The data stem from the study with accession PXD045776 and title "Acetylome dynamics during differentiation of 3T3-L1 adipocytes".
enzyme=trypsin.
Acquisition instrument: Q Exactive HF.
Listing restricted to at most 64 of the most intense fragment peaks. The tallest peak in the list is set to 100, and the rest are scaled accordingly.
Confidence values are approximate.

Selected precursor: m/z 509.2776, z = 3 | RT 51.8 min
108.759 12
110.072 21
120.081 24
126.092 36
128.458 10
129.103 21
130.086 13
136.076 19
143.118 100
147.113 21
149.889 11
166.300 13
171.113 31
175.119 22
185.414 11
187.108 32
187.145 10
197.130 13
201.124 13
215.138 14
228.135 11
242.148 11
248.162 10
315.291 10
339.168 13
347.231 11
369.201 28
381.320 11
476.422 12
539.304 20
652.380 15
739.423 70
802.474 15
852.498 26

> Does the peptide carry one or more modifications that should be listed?
Yes (oxidation on M6 and acetylation on K10).

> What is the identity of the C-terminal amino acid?
Arginine (R).

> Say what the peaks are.
110.072 [imm(H)] | 126.092 [imm(K(ac)-NH3)] | 143.118 [a2] | 171.113 [b2] | 175.119 [y1] | 201.124 [internal-IS] | 228.135 [internal-LN] | 369.201 [y3] | 539.304 [y4] | 652.380 [y5] | 739.423 [y6] | 852.498 [y7]

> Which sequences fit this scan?
AVELNM(+15.99)ISLK(+42.01)GHR [firm]

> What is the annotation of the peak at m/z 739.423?
m/z 739.423 corresponds to y6, i.e. the last 6 residues (SLKGHR), charge 1+.

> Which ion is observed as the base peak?
Peak m/z 143.118 -> a2: the first 2 residues (AV), charge 1+, minus CO.

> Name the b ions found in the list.
b2.

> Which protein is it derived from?
Phosphoserine aminotransferase (Psat1, Q99K85), residues 324 to 336.